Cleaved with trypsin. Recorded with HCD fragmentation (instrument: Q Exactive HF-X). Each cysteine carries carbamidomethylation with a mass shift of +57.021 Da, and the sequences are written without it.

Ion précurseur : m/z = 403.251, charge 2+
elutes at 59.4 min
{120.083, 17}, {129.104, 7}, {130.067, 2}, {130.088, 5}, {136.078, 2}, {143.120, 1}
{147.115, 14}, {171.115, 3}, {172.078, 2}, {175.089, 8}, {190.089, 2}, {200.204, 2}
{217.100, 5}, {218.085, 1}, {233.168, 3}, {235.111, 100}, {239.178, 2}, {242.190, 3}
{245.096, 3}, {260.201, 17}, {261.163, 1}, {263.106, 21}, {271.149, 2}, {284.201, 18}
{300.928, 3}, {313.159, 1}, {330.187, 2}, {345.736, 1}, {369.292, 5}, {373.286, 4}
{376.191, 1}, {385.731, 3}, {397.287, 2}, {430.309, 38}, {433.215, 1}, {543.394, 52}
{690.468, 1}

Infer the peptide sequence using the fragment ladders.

The precursor appears at m/z 403.251 with charge 2+; its neutral mass is 804.487 Da.

y ions in order from the C-terminus, measured from water plus a proton (19.018):
y1 147.115: +128.097 = K
y2 260.201: +113.086 = L/I
y3 373.286: +113.085 = L/I
y4 430.309: +57.023 = G
y5 543.394: +113.085 = L/I
y6 690.468: +147.074 = F
Gap between the last y ion and the whole peptide (MH+): 115.03 = D

b ladder as read from the N-terminus, with a proton (1.007) as the base:
b2 263.106: +262.099 = possibly D + F, or M + M (order not shown)
b3 376.191: +113.085 = L/I
b4 433.215: +57.024 = G
The whole peptide (MH+ - H2O) lies 354.27 above the last b ion, matching residues left unassigned

matched_peptide = DFLGLLK; calculated_mass = 804.475 Da. Note that the steps do not separate L from I.

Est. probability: 99%
Annotation: 235.111: a2 | 543.394: y5 | 430.309: y4 | 263.106: b2 | 284.201: internal LGL | 120.083: F immonium | 260.201: y2 | 147.115: y1 | 129.104: y1-H2O | 130.088: y1-NH3 | 373.286: y3 | 245.096: b2-H2O | 233.168: internal FL-CO | 242.190: y2-H2O | 171.115: internal LG | 397.287: internal LGLL | 433.215: b4 | 690.468: y6 | 143.120: internal LG-CO | 345.736: y6 2+ | 376.191: b3 | 261.163: internal FL